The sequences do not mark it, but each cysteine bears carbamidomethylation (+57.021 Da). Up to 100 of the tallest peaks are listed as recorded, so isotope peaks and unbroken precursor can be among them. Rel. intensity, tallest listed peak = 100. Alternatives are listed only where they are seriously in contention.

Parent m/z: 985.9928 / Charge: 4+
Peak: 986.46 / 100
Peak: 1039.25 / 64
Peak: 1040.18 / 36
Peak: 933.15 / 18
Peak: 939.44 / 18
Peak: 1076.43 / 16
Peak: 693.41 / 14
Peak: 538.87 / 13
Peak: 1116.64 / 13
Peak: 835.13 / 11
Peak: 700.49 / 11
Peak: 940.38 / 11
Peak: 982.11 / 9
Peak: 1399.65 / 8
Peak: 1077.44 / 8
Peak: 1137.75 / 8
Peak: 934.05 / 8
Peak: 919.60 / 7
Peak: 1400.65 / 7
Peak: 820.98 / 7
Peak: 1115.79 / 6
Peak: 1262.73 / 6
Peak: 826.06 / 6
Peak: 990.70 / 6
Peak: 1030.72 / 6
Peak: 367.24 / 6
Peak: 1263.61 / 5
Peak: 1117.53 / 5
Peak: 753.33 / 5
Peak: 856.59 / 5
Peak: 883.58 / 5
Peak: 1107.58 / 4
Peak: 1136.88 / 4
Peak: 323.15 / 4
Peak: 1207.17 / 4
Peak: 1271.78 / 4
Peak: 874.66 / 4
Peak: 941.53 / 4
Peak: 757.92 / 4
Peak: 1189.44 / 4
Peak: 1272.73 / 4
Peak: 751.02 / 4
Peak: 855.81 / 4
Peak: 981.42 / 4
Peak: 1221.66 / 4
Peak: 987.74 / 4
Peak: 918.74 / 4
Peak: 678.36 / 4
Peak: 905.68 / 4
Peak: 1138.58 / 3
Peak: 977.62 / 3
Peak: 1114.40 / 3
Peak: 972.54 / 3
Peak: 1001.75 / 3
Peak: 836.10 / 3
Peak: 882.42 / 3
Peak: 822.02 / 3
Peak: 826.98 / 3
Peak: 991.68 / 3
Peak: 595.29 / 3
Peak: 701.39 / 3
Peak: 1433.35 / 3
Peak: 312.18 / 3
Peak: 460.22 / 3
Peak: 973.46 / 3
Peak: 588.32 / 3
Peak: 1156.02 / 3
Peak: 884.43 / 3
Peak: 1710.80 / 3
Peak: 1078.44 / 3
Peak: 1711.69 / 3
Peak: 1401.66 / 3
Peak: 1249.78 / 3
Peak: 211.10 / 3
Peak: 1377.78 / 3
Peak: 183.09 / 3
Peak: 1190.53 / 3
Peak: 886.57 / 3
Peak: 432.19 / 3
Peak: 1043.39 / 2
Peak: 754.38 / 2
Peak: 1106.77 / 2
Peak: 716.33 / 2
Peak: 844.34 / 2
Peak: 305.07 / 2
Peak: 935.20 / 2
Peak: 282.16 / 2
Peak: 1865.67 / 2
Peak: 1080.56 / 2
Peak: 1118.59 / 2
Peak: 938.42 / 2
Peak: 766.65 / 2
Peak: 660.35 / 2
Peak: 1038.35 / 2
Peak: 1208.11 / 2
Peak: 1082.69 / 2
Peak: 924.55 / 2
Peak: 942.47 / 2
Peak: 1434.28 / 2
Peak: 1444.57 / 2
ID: GQHHQQQQAAGGSESHPVPPTAPLTPLLHGEGASQQPR[Label:13C(6)15N(4)]
Match probability: 99%
Calculated monoisotopic mass: 3939.9352 Da; Intensity explained: 42%; Cleavages seen: 18 of 37; Source protein: 7SK snRNA methylphosphate capping enzyme (MEPCE, Q7L2J0); Residues: 267-304; Precursor neutral mass: 3939.942 Da; Stretches of unproven order: G1-H3, Q8-A9, G11-E14, S15-H16, P17-V18, P19-A22, P23-T25, P26-L27, G32-Q36, P37-R38
Ion assignments: y2 = 282.16, b3-H2O = 305.07, b3 = 323.15, b4 = 460.22, y10^2 = 538.87, b5 = 588.32, y6-H2O = 678.36, y20^3 = 693.41, y13^2 = 700.49, b6 = 716.33, y7 = 753.33, y7 13C = 754.38, b16^2 = 835.13, b7 = 844.34, y8 = 882.42, b18^2 = 933.15, y9 = 939.44, y9 13C = 940.38, y20^2 = 1039.25, b9 = 1043.39, y10 = 1076.43, y10 13C = 1077.44, b10 = 1114.40, b22^2 = 1115.79, y11 = 1189.44, y11 13C = 1190.53, b25-H2O^2 = 1262.73, b25^2 = 1271.78, y13 = 1399.65, y13 13C = 1400.65, b28^2 = 1433.35, b14 = 1444.57, y16 = 1710.80, y16 13C = 1711.69

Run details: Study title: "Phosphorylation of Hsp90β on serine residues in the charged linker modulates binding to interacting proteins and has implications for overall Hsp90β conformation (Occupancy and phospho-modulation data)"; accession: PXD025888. The sample originates from Homo sapiens. MS used: Orbitrap Fusion. The fragment scans are low resolution (about ±0.5 m/z).